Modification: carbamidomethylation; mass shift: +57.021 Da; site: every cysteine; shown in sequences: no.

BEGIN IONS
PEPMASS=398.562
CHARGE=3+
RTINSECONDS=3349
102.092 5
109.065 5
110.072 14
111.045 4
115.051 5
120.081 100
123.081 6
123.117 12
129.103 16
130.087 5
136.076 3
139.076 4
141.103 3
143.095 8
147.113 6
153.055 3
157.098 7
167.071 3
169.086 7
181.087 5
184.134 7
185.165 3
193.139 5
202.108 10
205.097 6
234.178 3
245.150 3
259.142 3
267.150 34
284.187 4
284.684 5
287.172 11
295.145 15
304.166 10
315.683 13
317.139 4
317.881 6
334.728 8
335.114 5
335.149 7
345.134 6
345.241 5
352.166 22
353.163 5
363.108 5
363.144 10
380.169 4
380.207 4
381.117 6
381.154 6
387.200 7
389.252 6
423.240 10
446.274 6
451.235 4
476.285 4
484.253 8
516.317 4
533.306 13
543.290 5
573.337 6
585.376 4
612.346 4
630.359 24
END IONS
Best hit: FFGVIPSGK[GG]K
Conf.: near certain
Formula: C57H88N14O14 | Calculated mass: 1192.6604 Da | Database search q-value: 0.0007 | Taxon: Homo sapiens
Ion assignments:
120.081	imm. F
129.103	y1-H2O+
130.087	y1-NH3+
147.113	y1+
157.098	int GV
205.097	int FG
267.150	a2+
295.145	b2+
304.166	int FGV
315.683	y5++
352.166	b3+
387.200	int SGK[GG]
389.252	y2+
423.240	a4+
446.274	y3+
451.235	b4+
484.253	int PSGK[GG]
533.306	y4+
612.346	y5-H2O+
630.359	y5+

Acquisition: The sample material stems from Homo sapiens. For digestion, trypsin was used. Fragment spectra were generated by HCD and measured on Q Exactive.